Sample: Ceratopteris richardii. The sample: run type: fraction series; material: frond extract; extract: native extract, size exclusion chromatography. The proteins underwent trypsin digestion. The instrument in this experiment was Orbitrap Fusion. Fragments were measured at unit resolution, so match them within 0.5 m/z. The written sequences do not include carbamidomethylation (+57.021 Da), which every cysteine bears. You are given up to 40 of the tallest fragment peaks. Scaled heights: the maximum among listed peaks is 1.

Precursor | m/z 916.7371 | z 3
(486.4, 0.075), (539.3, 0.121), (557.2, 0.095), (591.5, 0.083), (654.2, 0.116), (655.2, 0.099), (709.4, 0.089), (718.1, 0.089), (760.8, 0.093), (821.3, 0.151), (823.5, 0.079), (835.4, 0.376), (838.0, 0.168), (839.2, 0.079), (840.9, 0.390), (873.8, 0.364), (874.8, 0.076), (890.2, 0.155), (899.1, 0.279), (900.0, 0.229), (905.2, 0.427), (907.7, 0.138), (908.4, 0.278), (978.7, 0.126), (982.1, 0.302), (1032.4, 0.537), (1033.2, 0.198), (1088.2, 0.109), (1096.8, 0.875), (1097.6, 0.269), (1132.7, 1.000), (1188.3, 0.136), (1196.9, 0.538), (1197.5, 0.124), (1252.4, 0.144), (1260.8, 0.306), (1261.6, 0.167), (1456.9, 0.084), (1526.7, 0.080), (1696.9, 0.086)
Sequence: EVQEAETESAEQSEIEDGTHSDLSK (confidence 90%)
Precursor error: +0.0 ppm | Matched intensity: 39% | Species: Ceratopteris richardii
Ions assigned: b4 (486.4) | b5-H2O (539.3) | b5 (557.2) | y13^2+ (709.4) | y15^2+ (838.0) | y23^3+ (840.9) | y16^2+ or y24^3+ (873.8) | y19^2+ or b19^2+ (1032.4) | y20^2+ (1096.8) | y22^2+ (1196.9) | y23^2+ (1260.8)